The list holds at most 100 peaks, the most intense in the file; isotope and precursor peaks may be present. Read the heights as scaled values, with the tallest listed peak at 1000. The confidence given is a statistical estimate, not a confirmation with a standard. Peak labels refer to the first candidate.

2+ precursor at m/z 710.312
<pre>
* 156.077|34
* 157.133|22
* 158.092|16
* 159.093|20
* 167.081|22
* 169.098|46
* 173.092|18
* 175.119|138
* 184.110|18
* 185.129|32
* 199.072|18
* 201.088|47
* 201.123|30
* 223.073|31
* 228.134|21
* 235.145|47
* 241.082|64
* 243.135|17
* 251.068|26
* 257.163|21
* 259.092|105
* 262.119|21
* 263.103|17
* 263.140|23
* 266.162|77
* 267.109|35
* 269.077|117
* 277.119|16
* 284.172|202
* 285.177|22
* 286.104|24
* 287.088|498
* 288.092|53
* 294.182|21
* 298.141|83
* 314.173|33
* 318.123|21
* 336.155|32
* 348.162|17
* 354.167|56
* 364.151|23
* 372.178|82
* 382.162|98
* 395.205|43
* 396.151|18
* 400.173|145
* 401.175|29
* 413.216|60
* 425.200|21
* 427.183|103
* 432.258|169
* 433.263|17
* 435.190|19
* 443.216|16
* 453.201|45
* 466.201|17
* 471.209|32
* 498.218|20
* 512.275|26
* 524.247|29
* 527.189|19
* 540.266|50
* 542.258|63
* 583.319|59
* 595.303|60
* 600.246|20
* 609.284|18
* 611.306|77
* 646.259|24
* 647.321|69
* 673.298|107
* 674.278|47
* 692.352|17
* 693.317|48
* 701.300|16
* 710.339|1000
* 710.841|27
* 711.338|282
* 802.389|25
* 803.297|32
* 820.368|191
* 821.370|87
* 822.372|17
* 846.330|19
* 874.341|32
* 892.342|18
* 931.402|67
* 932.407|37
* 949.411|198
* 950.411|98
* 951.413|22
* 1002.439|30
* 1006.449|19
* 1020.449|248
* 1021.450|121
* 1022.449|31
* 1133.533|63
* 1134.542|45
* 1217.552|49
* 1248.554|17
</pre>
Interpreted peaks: y2 +HK (284.172), y3 +E (413.216), y4 +E (542.258), y5 +M (673.298), y6 +F (820.368), y7 +E (949.411), y8 +A (1020.449), y9 +L (1133.533), y10 +D (1248.554), b2 +(ac)-ED (287.088), b3 +L (400.173), b4 +A (471.209), y2-H2O (266.162), y3-H2O (395.205), y4-H2O (524.247), y7-H2O (931.402), y7-H2O^2 (466.201), y8-H2O (1002.439), b2-H2O (269.077), b3-H2O (382.162), b4-H2O (453.201), a2 (259.092), a3 (372.178), a4 (443.216), prec-H2O^2 (701.300), internal-LA-CO (157.133), internal-AE-CO (173.092), internal-LA (185.129), internal-AE (201.088), internal-EH (267.109), internal-EF (277.119), internal-LAE (314.173), internal-EEH (396.151), y2 iso1 (285.177), b2 iso1 (288.092), b3 iso1 (401.175), y6 iso1 (821.370), y6 iso2 (822.372), y7-H2O iso1 (932.407), y7 iso1 (950.411), y7 iso2 (951.413), y8 iso1 (1021.450), y8 iso2 (1022.449), y9 iso1 (1134.542)
Candidate: (ac)-EDLAEFMEEHK (confidence 0.85)
Modifications: acetylation on the N-terminus
Calculated monoisotopic mass: 1418.6024 Da
Share of listed intensity explained: 50%
Cleavages seen: 9 of 10

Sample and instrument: The biological material was derived from Bombyx mori. The digesting enzyme was trypsin. How were the spectra acquired? On Orbitrap Exploris 480, using HCD.